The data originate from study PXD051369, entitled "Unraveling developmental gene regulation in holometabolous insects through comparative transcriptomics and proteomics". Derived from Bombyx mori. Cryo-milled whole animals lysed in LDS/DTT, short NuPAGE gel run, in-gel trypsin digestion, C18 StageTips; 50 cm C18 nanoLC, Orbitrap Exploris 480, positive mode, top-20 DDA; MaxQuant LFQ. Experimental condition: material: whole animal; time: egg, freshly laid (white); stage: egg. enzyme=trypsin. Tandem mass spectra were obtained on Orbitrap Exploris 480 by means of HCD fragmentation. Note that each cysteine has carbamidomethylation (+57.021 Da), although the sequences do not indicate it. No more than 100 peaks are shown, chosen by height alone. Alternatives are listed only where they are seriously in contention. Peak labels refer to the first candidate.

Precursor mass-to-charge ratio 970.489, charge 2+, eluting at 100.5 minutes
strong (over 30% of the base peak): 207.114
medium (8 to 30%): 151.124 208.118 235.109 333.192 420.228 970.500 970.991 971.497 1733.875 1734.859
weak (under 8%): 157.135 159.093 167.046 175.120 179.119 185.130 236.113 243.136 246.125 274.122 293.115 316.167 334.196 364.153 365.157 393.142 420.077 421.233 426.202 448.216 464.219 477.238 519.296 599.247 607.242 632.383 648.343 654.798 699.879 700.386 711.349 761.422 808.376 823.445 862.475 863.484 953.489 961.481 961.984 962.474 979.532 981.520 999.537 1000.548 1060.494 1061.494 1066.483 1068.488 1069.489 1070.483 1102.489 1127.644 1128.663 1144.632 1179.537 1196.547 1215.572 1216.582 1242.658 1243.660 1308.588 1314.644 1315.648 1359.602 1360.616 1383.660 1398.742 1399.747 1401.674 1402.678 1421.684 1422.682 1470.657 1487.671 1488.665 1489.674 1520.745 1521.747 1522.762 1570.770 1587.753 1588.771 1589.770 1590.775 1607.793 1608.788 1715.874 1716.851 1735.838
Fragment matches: no ion series assigned
Best hit: none found
Precursor neutral mass: 1938.963 Da